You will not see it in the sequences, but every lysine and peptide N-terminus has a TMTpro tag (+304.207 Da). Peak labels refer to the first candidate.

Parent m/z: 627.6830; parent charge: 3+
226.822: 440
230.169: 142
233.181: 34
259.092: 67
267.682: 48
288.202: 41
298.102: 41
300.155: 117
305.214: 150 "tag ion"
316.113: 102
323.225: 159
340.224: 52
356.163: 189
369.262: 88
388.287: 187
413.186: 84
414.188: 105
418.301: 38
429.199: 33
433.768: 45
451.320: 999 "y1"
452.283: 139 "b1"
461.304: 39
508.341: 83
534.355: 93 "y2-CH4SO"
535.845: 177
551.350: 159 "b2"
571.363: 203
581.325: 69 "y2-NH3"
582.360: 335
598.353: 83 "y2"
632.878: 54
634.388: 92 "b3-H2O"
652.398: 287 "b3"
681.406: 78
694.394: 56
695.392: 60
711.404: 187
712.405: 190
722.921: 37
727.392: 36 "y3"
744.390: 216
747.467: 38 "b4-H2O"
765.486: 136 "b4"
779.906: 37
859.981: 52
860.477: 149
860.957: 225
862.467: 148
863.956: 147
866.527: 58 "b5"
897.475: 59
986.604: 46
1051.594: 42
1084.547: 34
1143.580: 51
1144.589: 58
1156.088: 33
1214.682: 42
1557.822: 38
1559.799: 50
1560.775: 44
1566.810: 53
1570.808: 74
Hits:
- FVTLTSSNEM[Oxidation]K	99%
Mass error: +3.3 ppm
Share of listed intensity explained: 31%
Bonds covered: 8 of 10
Protein match: Uncharacterized protein (Bd3355, Q6MI24)
Position in protein: 421-431
Species: Bdellovibrio bacteriovorus
Precursor neutral mass: 1880.027 Da

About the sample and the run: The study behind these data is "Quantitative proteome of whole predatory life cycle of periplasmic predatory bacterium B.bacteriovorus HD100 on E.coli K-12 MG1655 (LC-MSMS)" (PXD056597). organism=Bdellovibrio bacteriovorus HD100. Recorded for this sample: strain: HD100 and K-12 MG1655; material: cell pellet; genotype: wild type; medium: Ca/HEPES buffer. Proteolysis was carried out with trypsin. The instrument used was Orbitrap Fusion Lumos.